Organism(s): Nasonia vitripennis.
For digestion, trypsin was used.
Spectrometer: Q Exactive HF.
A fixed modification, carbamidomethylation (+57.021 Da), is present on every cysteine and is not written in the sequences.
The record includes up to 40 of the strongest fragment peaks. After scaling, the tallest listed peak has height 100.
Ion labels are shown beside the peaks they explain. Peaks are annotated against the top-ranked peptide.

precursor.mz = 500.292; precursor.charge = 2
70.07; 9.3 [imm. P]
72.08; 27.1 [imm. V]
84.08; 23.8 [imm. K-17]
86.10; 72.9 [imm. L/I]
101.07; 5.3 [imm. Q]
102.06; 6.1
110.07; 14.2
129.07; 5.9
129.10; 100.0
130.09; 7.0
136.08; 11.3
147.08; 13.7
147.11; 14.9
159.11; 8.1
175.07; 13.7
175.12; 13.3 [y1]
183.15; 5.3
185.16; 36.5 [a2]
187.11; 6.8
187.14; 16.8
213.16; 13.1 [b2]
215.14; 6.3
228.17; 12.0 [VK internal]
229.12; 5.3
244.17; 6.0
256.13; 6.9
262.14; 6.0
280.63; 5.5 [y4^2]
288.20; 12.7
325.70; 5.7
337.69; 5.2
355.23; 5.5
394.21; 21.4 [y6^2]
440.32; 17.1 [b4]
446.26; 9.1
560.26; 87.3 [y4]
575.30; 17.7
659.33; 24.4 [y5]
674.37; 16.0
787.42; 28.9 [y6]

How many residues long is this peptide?
It has 8 residues.

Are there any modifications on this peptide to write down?
No modifications to list.

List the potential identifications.
IVKVPCQR [confident]

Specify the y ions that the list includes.
y1, y4, y5 and y6.

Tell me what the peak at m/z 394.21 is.
That peak, m/z 394.21, is y6^2: the last 6 residues (KVPCQR), charge 2+.

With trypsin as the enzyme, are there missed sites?
It contains 1, located after K3.